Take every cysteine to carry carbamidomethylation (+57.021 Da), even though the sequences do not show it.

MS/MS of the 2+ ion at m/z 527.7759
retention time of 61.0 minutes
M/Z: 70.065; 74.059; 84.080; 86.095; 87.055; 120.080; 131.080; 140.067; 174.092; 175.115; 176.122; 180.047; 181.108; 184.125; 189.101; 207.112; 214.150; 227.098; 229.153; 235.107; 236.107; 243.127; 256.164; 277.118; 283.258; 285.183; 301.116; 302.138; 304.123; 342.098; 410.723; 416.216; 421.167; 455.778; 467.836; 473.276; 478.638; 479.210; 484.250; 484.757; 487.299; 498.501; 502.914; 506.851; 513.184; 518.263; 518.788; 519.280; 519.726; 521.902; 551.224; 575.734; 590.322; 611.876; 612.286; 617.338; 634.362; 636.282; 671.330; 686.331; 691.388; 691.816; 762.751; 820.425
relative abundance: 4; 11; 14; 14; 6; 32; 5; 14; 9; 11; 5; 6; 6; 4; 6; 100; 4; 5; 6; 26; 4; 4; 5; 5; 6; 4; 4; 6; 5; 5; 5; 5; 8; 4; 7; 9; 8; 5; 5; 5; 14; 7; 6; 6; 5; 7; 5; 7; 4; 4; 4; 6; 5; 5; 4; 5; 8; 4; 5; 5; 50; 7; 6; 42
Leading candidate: SFEGFAQLR (fairly high)
Elemental formula: C48H71N13O14
Monoisotopic mass: 1053.5243 Da
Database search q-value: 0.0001
Protein match: Transporter (HFX_6293, I3RB05)
Protein positions: 225-233
Species: Haloferax mediterranei
Order not fixed by the main ion series: A6-R9
Interpreted peaks: 86.095 is immonium L/I, 120.080 is immonium F, 207.112 is a2, 235.107 is b2, 277.118 is internal FE, 410.723 is y7²⁺, 421.167 is b4, 484.250 is y8²⁺, 487.299 is y4, 617.338 is y5-NH3, 634.362 is y5, 691.388 is y6, 820.425 is y7

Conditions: Species sampled: Haloferax mediterranei ATCC 33500. Experimental condition: strain: R-4 (ATCC 33500); material: membrane fraction (detergent micelles); genotype: wild type; treatment: anaerobic with 50 mM nitrate (denitrifying); time: 6 days anaerobic incubation; medium: 20% salt water with 0.5% yeast extract; extract: Triton X-100 solubilised membrane proteins; method: reversed-phase peptide LC, positive ESI QTOF, Auto MS/MS. Proteolytic enzyme: trypsin. Fragmentation: CID.